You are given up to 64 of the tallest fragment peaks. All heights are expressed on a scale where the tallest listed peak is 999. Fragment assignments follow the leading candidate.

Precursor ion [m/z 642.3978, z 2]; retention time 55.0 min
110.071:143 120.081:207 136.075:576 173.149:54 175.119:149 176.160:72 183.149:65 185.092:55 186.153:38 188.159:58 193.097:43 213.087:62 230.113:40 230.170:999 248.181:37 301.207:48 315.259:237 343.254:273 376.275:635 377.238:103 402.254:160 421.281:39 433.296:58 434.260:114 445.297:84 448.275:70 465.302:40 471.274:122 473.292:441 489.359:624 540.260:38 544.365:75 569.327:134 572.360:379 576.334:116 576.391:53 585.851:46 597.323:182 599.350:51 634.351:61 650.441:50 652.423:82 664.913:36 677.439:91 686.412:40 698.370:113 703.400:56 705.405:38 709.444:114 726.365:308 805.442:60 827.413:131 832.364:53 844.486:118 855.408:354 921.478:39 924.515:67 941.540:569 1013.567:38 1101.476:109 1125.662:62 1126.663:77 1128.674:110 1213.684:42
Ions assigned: y1 = 175.119, y6 = 634.351, y8 = 844.486, y9 = 941.540, y9++ = 471.274, b1 = 343.254, b4 = 650.441, y9-NH3 = 924.515, a1 = 315.259, intact tag = 230.170
Suggested sequence: [+229.1629]-LPPILTSASR
Probability: 0.90
Modified residues: a TMT 6/10/11-plex tag on the N-terminus
Elemental formula: C55[13C]4H103N14[15N]O16
Theoretical neutral mass: 1282.7812 Da
Mass error: -0.1 ppm
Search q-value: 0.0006
Taxon: Mus musculus
Measured neutral mass: 1282.781 Da
Order taken from the database: P3-I4, L5-S9
Another precursor seems to contribute: [+229.1629]-FGYEEMDNGYLK[+229.1629], 3+, precursor 641.99. Ions: y1 = 376.275, b2 = 434.260, y2 = 489.359, b3 = 597.323, y3 = 652.423, y4 = 709.444, b4 = 726.365, b5 = 855.408, b7 = 1101.476

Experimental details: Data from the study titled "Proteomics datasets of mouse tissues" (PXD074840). Organism(s): Mus musculus. Tissue-resolved proteome and N-glycoproteome atlas of adult male and female C57BL/6N mice across many tissues. Each tissue was analysed as a TMT 11-plex set of five males and five females plus a pooled reference. Conditions of this sample: strain: C57BL/6N; sex: male and female mixed in TMT set. The proteins were cleaved with trypsin. How were the spectra acquired? On Orbitrap Exploris 240, using HCD.